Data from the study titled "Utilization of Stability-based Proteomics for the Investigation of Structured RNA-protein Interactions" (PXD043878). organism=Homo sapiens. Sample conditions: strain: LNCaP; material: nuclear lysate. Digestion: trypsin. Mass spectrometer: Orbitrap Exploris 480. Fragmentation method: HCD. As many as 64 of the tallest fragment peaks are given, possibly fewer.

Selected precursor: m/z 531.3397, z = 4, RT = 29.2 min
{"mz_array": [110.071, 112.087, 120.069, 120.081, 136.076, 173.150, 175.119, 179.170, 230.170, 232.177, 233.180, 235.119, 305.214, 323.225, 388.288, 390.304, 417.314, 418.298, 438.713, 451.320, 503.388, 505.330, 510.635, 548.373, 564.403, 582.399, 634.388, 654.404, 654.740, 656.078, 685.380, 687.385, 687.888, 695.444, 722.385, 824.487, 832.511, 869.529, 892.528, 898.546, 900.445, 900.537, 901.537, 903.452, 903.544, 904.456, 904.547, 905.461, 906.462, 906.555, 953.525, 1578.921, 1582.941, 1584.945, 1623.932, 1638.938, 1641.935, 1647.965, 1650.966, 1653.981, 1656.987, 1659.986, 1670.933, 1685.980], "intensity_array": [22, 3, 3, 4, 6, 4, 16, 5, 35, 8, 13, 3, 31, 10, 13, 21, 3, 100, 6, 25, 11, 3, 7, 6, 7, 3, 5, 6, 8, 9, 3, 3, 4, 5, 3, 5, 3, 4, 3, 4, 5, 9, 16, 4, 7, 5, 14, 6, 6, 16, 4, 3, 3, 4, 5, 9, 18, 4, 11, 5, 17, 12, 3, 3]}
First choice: [+304.2071]-K[+304.2071]K[+304.2071]EEMLK[+304.2071]
ID confidence: strong
Modifications: a TMTpro tag on the N-terminus, a TMTpro tag on K1, a TMTpro tag on K2 and a TMTpro tag on K7
Chemical formula: C71[13C]28H172N14[15N]8O24S
Calculated monoisotopic mass: 2121.3338 Da
Precursor error: -1.9 ppm
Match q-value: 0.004
Protein: Protein DEK (DEK, P35659)
Protein's organism: Homo sapiens
Explained peaks: 305.214 = tag ion | 451.320 = y(1) | 564.403 = y(2) | 695.444 = y(3) | 824.487 = y(4) | 953.525 = y(5)